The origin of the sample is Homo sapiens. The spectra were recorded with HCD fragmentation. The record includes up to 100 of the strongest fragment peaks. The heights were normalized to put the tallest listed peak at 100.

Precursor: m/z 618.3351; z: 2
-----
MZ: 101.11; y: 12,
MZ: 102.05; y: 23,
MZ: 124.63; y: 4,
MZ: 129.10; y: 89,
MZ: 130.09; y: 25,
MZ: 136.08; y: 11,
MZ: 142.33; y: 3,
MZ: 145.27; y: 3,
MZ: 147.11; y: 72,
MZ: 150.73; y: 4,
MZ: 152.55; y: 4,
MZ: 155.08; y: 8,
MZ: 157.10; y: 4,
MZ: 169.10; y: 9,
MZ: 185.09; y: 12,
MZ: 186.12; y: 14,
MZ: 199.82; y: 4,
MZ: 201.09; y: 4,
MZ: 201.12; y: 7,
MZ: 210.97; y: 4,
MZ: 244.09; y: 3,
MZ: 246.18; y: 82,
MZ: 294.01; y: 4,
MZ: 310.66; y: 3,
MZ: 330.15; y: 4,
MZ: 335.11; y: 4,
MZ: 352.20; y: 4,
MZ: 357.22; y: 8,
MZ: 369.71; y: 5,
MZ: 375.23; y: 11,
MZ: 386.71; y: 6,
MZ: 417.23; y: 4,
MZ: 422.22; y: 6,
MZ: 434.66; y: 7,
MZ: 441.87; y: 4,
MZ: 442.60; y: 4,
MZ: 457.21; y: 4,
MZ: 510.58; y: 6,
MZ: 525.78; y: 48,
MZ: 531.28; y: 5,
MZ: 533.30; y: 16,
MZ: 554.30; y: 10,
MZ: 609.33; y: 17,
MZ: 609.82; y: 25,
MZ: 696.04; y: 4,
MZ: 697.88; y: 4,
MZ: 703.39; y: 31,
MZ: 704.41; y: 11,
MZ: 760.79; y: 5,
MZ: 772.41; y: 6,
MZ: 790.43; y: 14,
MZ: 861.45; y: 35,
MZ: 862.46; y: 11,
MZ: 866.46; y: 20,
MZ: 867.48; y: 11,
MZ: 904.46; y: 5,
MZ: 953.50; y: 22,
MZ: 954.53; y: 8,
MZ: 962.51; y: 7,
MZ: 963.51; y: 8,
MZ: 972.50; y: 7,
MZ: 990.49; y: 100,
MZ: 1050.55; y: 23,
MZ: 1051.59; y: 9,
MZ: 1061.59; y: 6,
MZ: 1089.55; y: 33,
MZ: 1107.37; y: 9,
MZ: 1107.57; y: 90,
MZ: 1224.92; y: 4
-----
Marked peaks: y1 +K 147.11, y2 +V 246.18, y3 +E 375.23, y5 +SA 533.30, y7 +GL 703.39, y8 +Y 866.46, y9 +S 953.50, y10 +P 1050.55, y10++ 525.78, y11 +G 1107.57, y11++ 554.30, b2 +KG 186.12, b7++ 352.20, b9 +SA 861.45, b10 +E 990.49, b11 +V 1089.55, y1-H2O 129.10, y1-NH3 130.09, y3-H2O 357.22, b2-NH3 169.10, b8-H2O 772.41, b8-H2O++ 386.71, b9-H2O++ 422.22, a1 101.11, prec-H2O++ 609.33, prec-NH3++ 609.82, internal GP 155.08, internal PS-CO 157.10, internal PS 185.09, internal AE 201.09, internal LS 201.12, Imm-E 102.05, Imm-Y 136.08
Shortlist:
1) KGPSYGLSAEVK (prob. 0.99)
Precursor error: -0.1 ppm
Intensity explained: 81%
Precursor neutral mass: 1234.656 Da